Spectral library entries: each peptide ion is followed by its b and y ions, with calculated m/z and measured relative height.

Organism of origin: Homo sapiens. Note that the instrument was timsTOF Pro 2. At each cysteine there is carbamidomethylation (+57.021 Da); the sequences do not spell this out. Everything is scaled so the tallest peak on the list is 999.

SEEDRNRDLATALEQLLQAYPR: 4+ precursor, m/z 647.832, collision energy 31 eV
317.669 → 185 (y5++)
435.235 → 999 (y3)
501.715 → 363 (b8++)
506.272 → 326 (y4)
593.776 → 385 (b10++)
634.331 → 340 (y5)
644.300 → 674 (b11++)
679.818 → 488 (b12++)
736.360 → 163 (b13++)
747.415 → 200 (y6)
800.882 → 385 (b14++)
864.911 → 281 (b15++)
921.453 → 81 (b16++)
977.995 → 155 (b17++)

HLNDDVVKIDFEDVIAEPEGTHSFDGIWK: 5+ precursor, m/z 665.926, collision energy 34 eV
251.150 → 890 (b2)
252.152 → 531 (y4++)
333.192 → 445 (y2)
365.193 → 226 (b3)
480.220 → 211 (b4)
503.298 → 476 (y4)
517.785 → 453 (b9++)
574.280 → 156 (y10++)
575.299 → 999 (b10++)
595.247 → 999 (b5)
618.325 → 172 (y5)
638.801 → 258 (y11++)
648.833 → 523 (b11++)
687.328 → 851 (y12++)
694.315 → 382 (b6)
713.354 → 539 (b12++)
751.849 → 297 (y13++)
765.393 → 429 (y6)
770.868 → 421 (b13++)
787.368 → 242 (y14++)
793.384 → 445 (b7)
820.402 → 343 (b14++)
843.910 → 375 (y15++)
852.425 → 562 (y7)
921.479 → 195 (b8)
989.484 → 78 (y8)
1034.563 → 78 (b9)
1090.532 → 421 (y9)
1147.553 → 297 (y10)
1149.590 → 226 (b10)
1276.596 → 351 (y11)

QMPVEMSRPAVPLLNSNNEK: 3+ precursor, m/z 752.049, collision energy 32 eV
260.106 → 999 (b2)
390.198 → 323 (y3)
504.241 → 323 (y4)
514.772 → 950 (y9++)
564.270 → 578 (b10++)
585.270 → 284 (b5)
591.273 → 431 (y5)
648.351 → 215 (y12++)
662.331 → 372 (b12++)
705.316 → 500 (y6)
726.402 → 264 (y13++)
769.918 → 323 (y14++)
775.415 → 421 (b14++)
818.400 → 108 (y7)
835.438 → 392 (y15++)
899.959 → 382 (y16++)
931.484 → 401 (y8)
949.494 → 372 (y17++)
989.995 → 568 (b18++)
998.020 → 862 (y18++)
1028.537 → 401 (y9)
1127.534 → 431 (b10)

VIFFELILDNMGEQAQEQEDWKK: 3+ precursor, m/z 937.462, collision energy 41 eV
213.160 → 484 (b2)
275.208 → 121 (y2)
360.228 → 111 (b3)
636.339 → 121 (b5)
749.423 → 616 (b6)
803.862 → 172 (y13++)
860.883 → 484 (y14++)
918.397 → 232 (y15++)
974.939 → 555 (y16++)
1031.481 → 232 (y17++)
1088.023 → 101 (y18++)
1152.544 → 474 (y19++)
1161.553 → 121 (y9)
1226.078 → 101 (y20++)
1289.612 → 101 (y10)
1299.613 → 999 (y21++)
1475.676 → 111 (y12)

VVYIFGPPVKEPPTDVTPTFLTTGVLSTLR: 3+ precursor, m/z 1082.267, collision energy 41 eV
362.207 → 670 (b3)
389.251 → 536 (y3)
475.292 → 658 (b4)
476.283 → 122 (y4)
615.350 → 646 (b11++)
622.360 → 426 (b5)
679.381 → 171 (b6)
688.435 → 341 (y6)
703.406 → 755 (y13++)
745.457 → 999 (y7)
753.930 → 695 (y14++)
820.440 → 609 (b15++)
846.504 → 792 (y8)
869.974 → 463 (b16++)
920.498 → 548 (b17++)
947.552 → 305 (y9)
972.555 → 134 (b9)
1008.554 → 621 (y19++)
1019.548 → 755 (b19++)
1060.636 → 402 (y10)
1093.083 → 402 (b20++)
1100.650 → 414 (b10)
1207.704 → 341 (y11)
1229.693 → 122 (b11)
1283.710 → 134 (y24++)
1385.755 → 256 (y26++)
1405.805 → 901 (y13)
1506.853 → 487 (y14)
1524.846 → 305 (b14)

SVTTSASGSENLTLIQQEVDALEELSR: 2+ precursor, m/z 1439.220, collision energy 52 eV
504.278 → 270 (y4)
1134.527 → 378 (b12)
1160.579 → 594 (y10)
1235.575 → 270 (b13)
1288.638 → 999 (y11)
1416.697 → 621 (y12)
1461.743 → 891 (b15)

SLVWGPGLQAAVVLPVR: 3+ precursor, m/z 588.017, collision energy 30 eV
201.123 → 647 (b2)
371.240 → 470 (y3)
484.324 → 568 (y4)
486.271 → 451 (b4)
583.393 → 901 (y5)
610.380 → 999 (y12++)
697.367 → 235 (b7)
753.498 → 686 (y7)
824.535 → 607 (y8)
952.594 → 784 (y9)

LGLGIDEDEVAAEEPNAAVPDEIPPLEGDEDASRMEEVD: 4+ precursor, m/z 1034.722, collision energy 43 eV
362.156 → 736 (y3)
454.302 → 263 (b5)
894.883 → 368 (y16++)
936.409 → 263 (y8)
1041.510 → 999 (b10)
1051.436 → 263 (y9)
1112.547 → 578 (b11)
1121.986 → 289 (y20++)
1183.584 → 526 (b12)
1312.627 → 684 (b13)
1441.669 → 657 (b14)
1481.570 → 578 (y13)

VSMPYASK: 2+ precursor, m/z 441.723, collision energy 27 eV
234.145 → 59 (y2)
305.182 → 476 (y3)
468.245 → 276 (y4)
565.298 → 999 (y5)
696.339 → 282 (y6)
783.371 → 147 (y7)

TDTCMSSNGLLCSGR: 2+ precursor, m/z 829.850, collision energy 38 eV
217.082 → 481 (b2)
318.130 → 211 (b3)
319.172 → 999 (y3)
478.160 → 502 (b4)
479.203 → 973 (y4)
592.287 → 412 (y5)
609.201 → 74 (b5)
696.233 → 455 (b6)
705.371 → 275 (y6)
762.393 → 423 (y7)
783.265 → 116 (b7)
876.436 → 122 (y8)
897.308 → 153 (b8)
963.468 → 248 (y9)
1050.500 → 587 (y10)
1067.413 → 53 (b10)
1180.497 → 116 (b11)
1181.540 → 53 (y11)
1341.571 → 122 (y12)

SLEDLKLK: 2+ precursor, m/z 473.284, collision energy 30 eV
330.166 → 255 (b3)
388.292 → 450 (y3)
445.193 → 313 (b4)
501.376 → 999 (y4)
616.403 → 666 (y5)
745.445 → 460 (y6)